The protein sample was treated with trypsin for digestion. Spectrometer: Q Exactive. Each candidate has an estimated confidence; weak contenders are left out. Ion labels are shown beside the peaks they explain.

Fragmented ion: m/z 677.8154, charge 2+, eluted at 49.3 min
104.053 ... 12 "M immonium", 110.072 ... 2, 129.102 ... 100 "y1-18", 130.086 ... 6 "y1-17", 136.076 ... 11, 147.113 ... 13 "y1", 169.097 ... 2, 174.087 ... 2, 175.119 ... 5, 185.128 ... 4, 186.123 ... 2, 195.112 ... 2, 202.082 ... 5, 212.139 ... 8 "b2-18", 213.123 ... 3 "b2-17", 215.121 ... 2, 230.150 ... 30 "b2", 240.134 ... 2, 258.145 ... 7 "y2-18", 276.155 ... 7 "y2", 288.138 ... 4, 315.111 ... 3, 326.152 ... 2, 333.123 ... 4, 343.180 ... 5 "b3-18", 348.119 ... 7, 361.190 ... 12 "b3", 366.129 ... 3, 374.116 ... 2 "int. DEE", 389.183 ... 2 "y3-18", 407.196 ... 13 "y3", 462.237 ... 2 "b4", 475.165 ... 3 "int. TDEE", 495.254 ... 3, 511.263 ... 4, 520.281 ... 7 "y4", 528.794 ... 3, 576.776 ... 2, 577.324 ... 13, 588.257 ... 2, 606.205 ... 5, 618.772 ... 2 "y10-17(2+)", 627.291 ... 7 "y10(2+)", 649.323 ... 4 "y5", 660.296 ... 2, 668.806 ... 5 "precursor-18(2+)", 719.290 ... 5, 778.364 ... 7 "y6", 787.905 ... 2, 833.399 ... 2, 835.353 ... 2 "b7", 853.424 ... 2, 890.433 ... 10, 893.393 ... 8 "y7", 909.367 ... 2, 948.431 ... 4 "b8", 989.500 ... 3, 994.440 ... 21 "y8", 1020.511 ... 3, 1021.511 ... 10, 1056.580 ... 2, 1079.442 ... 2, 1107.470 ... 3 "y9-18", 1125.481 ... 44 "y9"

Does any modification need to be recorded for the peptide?
Modifications to report: none.

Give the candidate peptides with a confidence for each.
- TKMTDEEIMEK: firm

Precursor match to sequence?
Theory gives m/z 677.8151; the error is then +0.5 ppm.

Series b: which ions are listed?
b2, b3, b4, b7 and b8.